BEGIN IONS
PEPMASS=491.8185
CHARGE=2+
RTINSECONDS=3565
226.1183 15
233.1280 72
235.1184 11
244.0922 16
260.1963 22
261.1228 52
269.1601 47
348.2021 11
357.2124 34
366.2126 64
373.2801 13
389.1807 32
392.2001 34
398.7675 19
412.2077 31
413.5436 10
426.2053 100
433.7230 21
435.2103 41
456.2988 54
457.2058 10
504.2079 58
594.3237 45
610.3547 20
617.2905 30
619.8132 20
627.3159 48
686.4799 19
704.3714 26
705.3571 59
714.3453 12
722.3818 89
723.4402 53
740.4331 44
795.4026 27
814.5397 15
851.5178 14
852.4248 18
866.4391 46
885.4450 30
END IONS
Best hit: APQSLILKL 80%; APKAELLIK 15%
Measured neutral mass: 981.622 Da
Annotated peaks (first sequence):
260.1963: y2
269.1601: a3
373.2801: y3
398.7675: y7-H2O²⁺
456.2988: y8²⁺
610.3547: b6
686.4799: y6
723.4402: b7
814.5397: y7

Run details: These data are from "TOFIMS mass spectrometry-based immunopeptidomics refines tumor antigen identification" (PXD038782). Species sampled: Homo sapiens. No protease step here; the peptides were measured undigested. The peptide ions were fragmented by CID.